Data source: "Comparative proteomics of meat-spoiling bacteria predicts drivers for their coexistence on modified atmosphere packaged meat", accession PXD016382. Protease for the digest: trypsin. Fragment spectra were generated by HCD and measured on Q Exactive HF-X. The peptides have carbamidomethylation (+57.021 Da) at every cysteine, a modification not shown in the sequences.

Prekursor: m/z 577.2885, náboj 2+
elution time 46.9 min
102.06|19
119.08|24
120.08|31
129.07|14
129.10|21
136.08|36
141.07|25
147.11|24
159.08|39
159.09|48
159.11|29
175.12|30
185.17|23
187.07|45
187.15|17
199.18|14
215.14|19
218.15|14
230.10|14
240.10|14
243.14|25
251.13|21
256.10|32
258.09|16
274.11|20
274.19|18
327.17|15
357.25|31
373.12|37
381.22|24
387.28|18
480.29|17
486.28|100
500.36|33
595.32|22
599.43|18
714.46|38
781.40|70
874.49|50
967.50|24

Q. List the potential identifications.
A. GESVWDVYAK - 99%

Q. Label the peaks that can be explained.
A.
m/z 147.11: y1+
m/z 218.15: y2+
m/z 381.22: y3+
m/z 480.29: y4+
m/z 595.32: y5+
m/z 781.40: y6+
m/z 967.50: y8+
m/z 187.07: b2+
m/z 274.11: b3+
m/z 129.10: y1-H2O+
m/z 256.10: b3-H2O+
m/z 159.08: a2+
m/z 102.06: imm. E
m/z 136.08: imm. Y
m/z 159.09: imm. W

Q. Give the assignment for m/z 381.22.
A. Peak m/z 381.22 -> y3+: the last 3 residues (YAK), charge 1+.

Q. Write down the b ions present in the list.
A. b2 and b3.